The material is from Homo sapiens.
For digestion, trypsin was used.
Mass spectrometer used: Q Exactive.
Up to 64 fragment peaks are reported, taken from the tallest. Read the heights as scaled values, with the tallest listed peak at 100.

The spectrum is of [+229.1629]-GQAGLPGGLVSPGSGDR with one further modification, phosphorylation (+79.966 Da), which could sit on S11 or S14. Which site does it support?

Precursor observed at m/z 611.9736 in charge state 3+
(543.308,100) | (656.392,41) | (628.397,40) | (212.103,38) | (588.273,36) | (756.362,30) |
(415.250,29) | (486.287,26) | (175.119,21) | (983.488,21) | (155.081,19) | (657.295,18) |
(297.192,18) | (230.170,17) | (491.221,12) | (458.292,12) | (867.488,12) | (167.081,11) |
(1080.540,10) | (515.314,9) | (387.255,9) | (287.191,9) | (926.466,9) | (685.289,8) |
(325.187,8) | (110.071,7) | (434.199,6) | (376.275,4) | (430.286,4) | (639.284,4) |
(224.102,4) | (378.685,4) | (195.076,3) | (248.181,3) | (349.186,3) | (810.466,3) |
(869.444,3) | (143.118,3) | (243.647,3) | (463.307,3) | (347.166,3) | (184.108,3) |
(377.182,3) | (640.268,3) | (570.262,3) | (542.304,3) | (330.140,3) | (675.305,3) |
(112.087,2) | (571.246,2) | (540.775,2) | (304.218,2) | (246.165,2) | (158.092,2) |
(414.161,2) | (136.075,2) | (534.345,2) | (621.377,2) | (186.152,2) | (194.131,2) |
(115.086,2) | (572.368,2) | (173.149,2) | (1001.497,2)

Ion(s) y4 at 434.199, y5 at 491.221 and y6 at 588.273: match for S11, no match for S14. Modified at S11: [+229.1629]-GQAGLPGGLVS[+79.9663]PGSGDR.

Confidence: 0.99
Fragment matches: 175.119 [y1]; 347.166 [y3]; 434.199 [y4]; 491.221 [y5]; 588.273 [y6]; 287.191 [b1]; 415.250 [b2]; 486.287 [b3]; 543.308 [b4]; 656.392 [b5]; 810.466 [b7]; 867.488 [b8]; 158.092 [y1-NH3]; 330.140 [y3-NH3]; 570.262 [y6-H2O]; 571.246 [y6-NH3]; 657.295 [y7-H3PO4]; 756.362 [y8-H3PO4]; 378.685 [y8-H3PO4²⁺]; 869.444 [y9-H3PO4]; 926.466 [y10-H3PO4]; 983.488 [y11-H3PO4]; 1080.540 [y12-H3PO4]; 540.775 [y12-H3PO4²⁺]; 387.255 [a2]; 458.292 [a3]; 515.314 [a4]; 628.397 [a5]; 155.081 [int PG]; 212.103 [int PGG]; 325.187 [int GLPG]; 414.161 [int PGSGD]; 112.087 [imm. R-NH3]; 230.170 [intact tag]